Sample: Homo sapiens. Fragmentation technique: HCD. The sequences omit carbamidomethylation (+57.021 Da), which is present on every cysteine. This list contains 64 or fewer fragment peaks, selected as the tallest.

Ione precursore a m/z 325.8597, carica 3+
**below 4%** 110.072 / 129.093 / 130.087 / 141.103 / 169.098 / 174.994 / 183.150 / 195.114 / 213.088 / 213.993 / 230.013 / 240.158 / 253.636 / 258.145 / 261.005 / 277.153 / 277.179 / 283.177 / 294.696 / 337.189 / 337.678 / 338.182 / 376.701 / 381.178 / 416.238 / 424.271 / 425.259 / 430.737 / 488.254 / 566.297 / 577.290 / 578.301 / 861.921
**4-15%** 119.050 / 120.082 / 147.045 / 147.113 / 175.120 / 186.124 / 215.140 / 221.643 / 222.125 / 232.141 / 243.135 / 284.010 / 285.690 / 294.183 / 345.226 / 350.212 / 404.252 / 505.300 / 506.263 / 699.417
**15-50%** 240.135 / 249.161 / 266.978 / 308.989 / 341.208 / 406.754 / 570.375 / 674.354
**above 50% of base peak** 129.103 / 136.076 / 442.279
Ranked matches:
  YIEKPLGR (almost certain)
Modified residues: none
Theoretical neutral mass: 974.5549 Da
Backbone bonds with an ion: 7 of 7
Identified fragments:
- 442.279: y4
- 136.076: immonium Y
- 249.161: a2
- 240.135: int EK-H2O
- 341.208: y6-H2O++
- 406.754: y7++
- 570.375: y5
- 221.643: y4++
- 285.690: y5++
- 232.141: y2
- 350.212: y6++
- 215.140: int IE-CO
- 345.226: y3
- 175.120: y1
- 699.417: y6
- 243.135: int IE
- 277.179: y5-NH3++
- 424.271: y4-H2O
- 258.145: int EK
- 277.153: b2